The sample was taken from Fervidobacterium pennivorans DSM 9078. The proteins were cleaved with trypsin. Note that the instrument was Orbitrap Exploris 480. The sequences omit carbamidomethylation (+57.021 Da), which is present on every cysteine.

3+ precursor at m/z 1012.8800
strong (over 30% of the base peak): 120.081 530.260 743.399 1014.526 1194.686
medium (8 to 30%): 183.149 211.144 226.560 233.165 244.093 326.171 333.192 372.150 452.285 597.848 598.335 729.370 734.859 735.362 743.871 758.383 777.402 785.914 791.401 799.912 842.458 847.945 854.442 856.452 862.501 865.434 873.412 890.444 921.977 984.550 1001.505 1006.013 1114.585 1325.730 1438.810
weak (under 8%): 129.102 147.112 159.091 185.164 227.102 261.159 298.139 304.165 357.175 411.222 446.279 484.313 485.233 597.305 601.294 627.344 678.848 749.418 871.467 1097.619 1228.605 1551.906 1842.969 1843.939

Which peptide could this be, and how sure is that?
IVREEMDKIGANEILMPIIQPAELWK [very strong]

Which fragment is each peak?
147.112  y1
333.192  y2
446.279  y3
743.399  y6
871.467  y7
984.550  y8
1097.619  y9
1194.686  y10
597.848  y10++
1325.730  y11
1438.810  y12
1551.906  y13
627.344  b5
758.383  b6
873.412  b7
1001.505  b8
1114.585  b9
678.848  b12++
799.912  b14++
856.452  b15++
921.977  b16++
129.102  y1-H2O
854.442  y7-NH3
734.859  b13-NH3++
791.401  b14-NH3++
847.945  b15-NH3++
185.164  a2
183.149  internal PI-CO
211.144  internal PI
244.093  internal NE
298.139  internal PAE
357.175  internal NEI
372.150  internal GANE
411.222  internal PAEL
452.285  internal PIIQ
597.305  internal PAELW
159.091  imm W
735.362  b13-NH3++ 13C

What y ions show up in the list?
y1, y2, y3, y6, y7, y8, y9, y10, y11, y12 and y13.